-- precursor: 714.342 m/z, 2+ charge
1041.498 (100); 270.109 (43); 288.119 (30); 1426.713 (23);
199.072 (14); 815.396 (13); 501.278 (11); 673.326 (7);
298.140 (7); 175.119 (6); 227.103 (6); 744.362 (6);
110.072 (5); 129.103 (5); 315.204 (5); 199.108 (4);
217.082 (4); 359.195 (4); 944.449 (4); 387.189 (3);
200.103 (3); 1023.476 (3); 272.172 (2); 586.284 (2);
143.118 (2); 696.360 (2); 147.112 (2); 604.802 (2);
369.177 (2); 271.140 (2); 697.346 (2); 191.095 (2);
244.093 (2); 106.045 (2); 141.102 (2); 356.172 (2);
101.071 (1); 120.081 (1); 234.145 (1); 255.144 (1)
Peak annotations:
175.12: y1
272.17: y2
501.28: y5
673.33: y7
744.36: y8
815.40: y9
944.45: y10
1041.50: y11
217.08: b2
288.12: b3
387.19: b4
255.14: y2-NH3
199.07: b2-H2O
270.11: b3-H2O
369.18: b4-H2O
359.20: a4
199.11: internal PE-CO
200.10: internal AAG
227.10: internal PE
244.09: internal AGD
298.14: internal PEA
Proposed peptide: DTAVPEAAGDAASPR
Match confidence: 0.99
PTMs: none; Calculated mass: 1426.6688 Da; Matched intensity: 80%; Bonds covered: 10 of 14; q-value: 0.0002; Measured neutral mass: 1426.669 Da; Stretches of unproven order: D1-T2, G9-D10, A11-S13

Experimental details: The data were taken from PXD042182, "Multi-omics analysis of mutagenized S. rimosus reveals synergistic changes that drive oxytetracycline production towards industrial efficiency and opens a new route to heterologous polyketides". organism=Streptomyces rimosus subsp. rimosus. Sample details: material: cells. The proteins were cleaved with trypsin. Analysis was carried out on Q Exactive HF. Peaks come from MaxQuant's processed lists, in which most multiply charged fragments are given as 1+.